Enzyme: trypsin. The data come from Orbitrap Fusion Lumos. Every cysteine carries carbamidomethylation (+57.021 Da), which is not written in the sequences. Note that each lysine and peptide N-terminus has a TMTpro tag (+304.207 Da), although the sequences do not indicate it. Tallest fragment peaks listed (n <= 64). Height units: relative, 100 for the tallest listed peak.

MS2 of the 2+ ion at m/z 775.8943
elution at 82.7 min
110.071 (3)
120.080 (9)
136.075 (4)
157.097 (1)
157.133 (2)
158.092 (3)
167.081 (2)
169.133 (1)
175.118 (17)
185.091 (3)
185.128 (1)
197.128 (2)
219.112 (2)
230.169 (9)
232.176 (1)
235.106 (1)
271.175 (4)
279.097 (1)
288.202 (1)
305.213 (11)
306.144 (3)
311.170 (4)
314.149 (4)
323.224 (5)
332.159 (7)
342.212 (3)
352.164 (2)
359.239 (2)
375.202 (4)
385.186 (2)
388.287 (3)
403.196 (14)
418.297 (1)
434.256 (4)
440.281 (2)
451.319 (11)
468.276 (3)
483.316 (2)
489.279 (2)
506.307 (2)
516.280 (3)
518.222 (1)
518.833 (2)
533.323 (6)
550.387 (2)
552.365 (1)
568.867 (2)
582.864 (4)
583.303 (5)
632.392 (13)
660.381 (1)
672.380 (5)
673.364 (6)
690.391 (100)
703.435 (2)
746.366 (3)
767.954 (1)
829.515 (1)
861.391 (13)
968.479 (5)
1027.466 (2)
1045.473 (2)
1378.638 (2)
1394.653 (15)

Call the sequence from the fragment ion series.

The precursor ion at m/z 775.8943 carries charge 2+, so its neutral mass is 1549.774 Da.

y series, C-terminal end first, starting from the mass of water plus a proton (19.018):
y1 175.118: +156.100 = R
y2 288.202: +113.084 = L/I
y3 359.239: +71.037 = A
y4 506.307: +147.068 = F
y6 690.391: +184.084 = possibly P + S (order not shown)
y8 968.479: +278.088 = possibly D + Y, or M + M(+15.99) (order not shown)
MH+ minus the last y ion: 582.30 = possibly D + Y, or F + M, or M + M(+15.99), after taking off the terminal +304.21 (order not shown)

b series (read from the N-terminus; start 1.007, a proton):
b1 468.276: +467.269 = Y with the terminal +304.21
b2 583.303: +115.027 = D
b3 746.366: +163.063 = Y
b4 861.391: +115.025 = D
b6 1045.473: +184.082 = possibly P + S (order not shown)

Combined: YDYD(184.082 Da)FALR. These steps give only the mass of each gap. Leu and Ile weigh the same, so both are written L.

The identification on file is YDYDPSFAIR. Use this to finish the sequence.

184.082 Da is PS, whose residues add up to 184.085.
Whole peptide: calculated 1549.774 Da, measured 1549.774.

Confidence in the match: high, 99%
Peak labels:
  120.080 imm. F
  136.075 imm. Y
  157.097 internal-PS-CO
  157.133 internal-AI-CO
  158.092 y1-NH3
  167.081 internal-PS-H2O
  175.118 y1
  185.091 internal-PS
  185.128 internal-AI
  219.112 internal-FA
  235.106 internal-SF
  271.175 y2-NH3
  279.097 internal-DY
  288.202 y2
  305.213 cleaved tag
  306.144 internal-SFA
  314.149 internal-PSF-H2O
  332.159 internal-PSF
  342.212 y3-NH3
  359.239 y3
  403.196 internal-PSFA
  440.281 a1
  468.276 b1
  489.279 y4-NH3
  506.307 y4
  516.280 internal-PSFAI
  583.303 b2
  672.380 y6-H2O
  673.364 y6-NH3
  690.391 y6
  746.366 b3
  861.391 b4
  968.479 y8
  1027.466 b6-H2O
  1045.473 b6